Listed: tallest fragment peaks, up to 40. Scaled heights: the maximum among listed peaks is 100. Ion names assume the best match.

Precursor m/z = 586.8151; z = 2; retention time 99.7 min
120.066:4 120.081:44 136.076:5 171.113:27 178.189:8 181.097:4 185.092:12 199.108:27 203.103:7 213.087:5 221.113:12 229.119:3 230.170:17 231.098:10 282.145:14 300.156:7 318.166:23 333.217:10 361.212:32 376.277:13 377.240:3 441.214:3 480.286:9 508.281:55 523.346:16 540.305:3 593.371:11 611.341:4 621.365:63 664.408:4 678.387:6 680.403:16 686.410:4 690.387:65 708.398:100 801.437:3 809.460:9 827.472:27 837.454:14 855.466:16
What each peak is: 708.398 is b4, 690.387 is b4-H2O, 621.365 is b3, 508.281 is b2, 120.081 is immonium F, 361.212 is b1, 171.113 is int. PT-CO, 827.472 is a5, 199.108 is int. PT, 318.166 is y3, 230.170 is intact tag, 680.403 is a4, 855.466 is b5, 837.454 is b5-H2O, 221.113 is y2, 593.371 is a3, 333.217 is a1, 480.286 is a2, 203.103 is y2-H2O, 300.156 is y3-H2O, 120.066 is y1, 181.097 is int. PT-H2O
Leading candidate: (tmt)-MFLSFPTT
Conf.: secure
Mods: a TMT 6/10/11-plex tag on the N-terminus; Precursor mass error: +0.5 ppm; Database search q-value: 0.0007; Peptide ends: one end was not made by the enzyme

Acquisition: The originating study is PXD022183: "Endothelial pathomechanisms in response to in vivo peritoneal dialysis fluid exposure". The sample derives from Homo sapiens. The study examines how exposure to conventional glucose-based peritoneal dialysis fluid changes the proteome of peritoneal vascular endothelium. Omental arterioles were micro-dissected from biopsies of children on peritoneal dialysis and of age-matched controls with normal renal function, then compared by TMT multiplexed proteomics; a parallel in vitro endothelial cell model tested dialysis fluid with and without alanyl-glutamine. Cleavage enzyme: trypsin. Mass spectrometer Q Exactive, fragmentation HCD.